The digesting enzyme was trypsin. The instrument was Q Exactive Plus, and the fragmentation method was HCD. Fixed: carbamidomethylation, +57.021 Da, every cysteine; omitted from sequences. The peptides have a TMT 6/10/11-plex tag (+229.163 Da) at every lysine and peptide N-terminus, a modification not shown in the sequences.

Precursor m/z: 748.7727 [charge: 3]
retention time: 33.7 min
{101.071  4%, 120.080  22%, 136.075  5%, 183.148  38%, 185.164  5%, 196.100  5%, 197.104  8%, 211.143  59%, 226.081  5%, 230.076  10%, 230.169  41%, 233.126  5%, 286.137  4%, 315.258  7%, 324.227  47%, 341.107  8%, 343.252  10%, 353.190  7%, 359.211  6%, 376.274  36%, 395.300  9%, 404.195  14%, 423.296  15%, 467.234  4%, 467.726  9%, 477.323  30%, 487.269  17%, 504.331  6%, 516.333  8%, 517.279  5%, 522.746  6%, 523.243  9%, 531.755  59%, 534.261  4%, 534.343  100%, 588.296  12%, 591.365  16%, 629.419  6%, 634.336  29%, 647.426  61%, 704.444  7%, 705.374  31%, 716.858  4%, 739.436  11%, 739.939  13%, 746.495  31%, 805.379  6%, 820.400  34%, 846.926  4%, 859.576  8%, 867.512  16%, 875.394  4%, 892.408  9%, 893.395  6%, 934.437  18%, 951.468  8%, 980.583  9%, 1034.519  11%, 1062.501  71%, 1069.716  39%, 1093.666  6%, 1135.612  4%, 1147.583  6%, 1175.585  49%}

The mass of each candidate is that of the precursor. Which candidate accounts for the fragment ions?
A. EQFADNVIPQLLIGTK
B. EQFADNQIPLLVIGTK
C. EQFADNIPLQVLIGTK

Best fit: B
Series b and y, matched ions: 10 for A, 15 for B and 11 for C.

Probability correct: 0.99
Explained peaks:
101.071 imm(Q)
120.080 imm(F)
183.148 int(IP-28)
211.143 int(IP)
230.076 int(DN)
230.169 whole tag
324.227 int(IPL)
359.211 b1
376.274 y1
423.296 int(PLLV)
477.323 y2
487.269 b2
516.333 y3-18
534.343 y3
629.419 y4-18
634.336 b3
647.426 y4
704.444 y11-17^2
705.374 b4
746.495 y5
820.400 b5
859.576 y6
934.437 b6
1062.501 b7
1069.716 y8
1147.583 a8
1175.585 b8